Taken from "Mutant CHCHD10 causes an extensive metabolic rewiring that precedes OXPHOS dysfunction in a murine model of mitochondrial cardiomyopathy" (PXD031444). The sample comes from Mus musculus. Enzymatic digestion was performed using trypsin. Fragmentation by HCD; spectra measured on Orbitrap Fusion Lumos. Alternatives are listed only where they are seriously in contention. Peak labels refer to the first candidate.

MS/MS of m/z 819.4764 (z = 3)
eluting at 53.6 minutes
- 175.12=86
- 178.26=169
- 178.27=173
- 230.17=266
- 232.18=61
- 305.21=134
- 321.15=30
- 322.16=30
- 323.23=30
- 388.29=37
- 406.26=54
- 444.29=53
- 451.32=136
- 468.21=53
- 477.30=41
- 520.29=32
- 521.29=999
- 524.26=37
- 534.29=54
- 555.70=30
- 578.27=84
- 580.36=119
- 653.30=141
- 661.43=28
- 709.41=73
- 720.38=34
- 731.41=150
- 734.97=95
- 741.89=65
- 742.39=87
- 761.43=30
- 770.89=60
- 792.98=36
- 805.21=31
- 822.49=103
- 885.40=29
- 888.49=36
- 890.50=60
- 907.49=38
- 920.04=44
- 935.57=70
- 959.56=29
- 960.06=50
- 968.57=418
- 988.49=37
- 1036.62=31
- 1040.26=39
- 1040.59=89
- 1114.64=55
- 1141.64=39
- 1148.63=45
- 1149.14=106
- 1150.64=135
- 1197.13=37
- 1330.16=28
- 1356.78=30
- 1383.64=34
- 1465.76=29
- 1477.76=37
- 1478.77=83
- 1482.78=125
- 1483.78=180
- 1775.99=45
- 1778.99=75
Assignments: 305.21 cleaved tag | 406.26 b1 | 451.32 y1 | 468.21 int(PPSAD) | 521.29 b2 | 580.36 y2 | 709.41 y3 | 734.97 y7^2 | 761.43 b9^2 | 822.49 y4 | 920.04 y11^2 | 935.57 y5 | 959.56 y12-H2O^2 | 960.06 y12-NH3^2 | 968.57 y12^2 | 988.49 b7 | 1036.62 y6
Suggested sequence: [TMTpro]-TDPPSADK[TMTpro]TLLEEK[TMTpro], 0.99
Modified residues: a TMTpro tag on the N-terminus, a TMTpro tag on K8 and a TMTpro tag on K14
Elemental formula: C90[13C]21H185N19[15N]6O35
Calculated monoisotopic mass: 2455.3992 Da
Backbone bonds with an ion: 10 of 13
Taxon: Mus musculus
Observed mass: 2455.407 Da
Order taken from the database: P4-D7